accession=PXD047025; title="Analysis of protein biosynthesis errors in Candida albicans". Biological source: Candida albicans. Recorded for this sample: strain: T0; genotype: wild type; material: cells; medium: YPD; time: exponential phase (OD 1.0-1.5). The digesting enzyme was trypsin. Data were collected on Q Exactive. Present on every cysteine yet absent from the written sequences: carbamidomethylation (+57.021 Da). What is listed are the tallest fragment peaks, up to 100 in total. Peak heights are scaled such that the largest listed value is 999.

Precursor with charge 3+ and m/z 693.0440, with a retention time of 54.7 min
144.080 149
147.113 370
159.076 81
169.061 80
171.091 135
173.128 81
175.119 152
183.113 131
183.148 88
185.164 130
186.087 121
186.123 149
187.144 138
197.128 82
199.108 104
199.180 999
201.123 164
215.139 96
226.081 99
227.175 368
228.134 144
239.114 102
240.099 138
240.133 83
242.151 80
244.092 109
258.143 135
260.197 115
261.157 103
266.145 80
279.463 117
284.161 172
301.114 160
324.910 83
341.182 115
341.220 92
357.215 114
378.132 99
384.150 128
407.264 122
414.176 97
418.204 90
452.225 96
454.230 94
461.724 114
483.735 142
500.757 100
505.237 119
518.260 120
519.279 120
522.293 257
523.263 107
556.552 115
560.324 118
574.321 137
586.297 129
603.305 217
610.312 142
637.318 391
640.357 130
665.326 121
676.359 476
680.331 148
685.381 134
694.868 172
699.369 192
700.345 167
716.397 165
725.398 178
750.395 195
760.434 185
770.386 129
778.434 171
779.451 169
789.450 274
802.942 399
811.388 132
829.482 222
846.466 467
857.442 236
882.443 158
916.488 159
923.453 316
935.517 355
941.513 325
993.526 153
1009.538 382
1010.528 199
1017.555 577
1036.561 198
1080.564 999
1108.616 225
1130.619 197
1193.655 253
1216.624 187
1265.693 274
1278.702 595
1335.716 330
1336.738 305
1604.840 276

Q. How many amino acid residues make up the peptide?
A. The peptide is 19 residues long.

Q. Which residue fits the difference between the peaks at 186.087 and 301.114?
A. Observed 115.027, residue mass 115.027, matched to aspartate (D).

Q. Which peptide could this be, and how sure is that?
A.
1. ANDTVKIDLATGKIDDFIK | confident, 99%

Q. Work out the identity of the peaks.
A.
y1: 147.113
y2: 260.197
y3: 407.264
y4: 522.293
y5: 637.318
y6: 750.395
y8: 935.517
y9: 1036.561
y12: 1335.716
b2: 186.087
b3: 301.114
b8: 857.442
y13-NH3^2: 716.397
y15-H2O^2: 829.482
b2-NH3: 169.061
b4-H2O: 384.150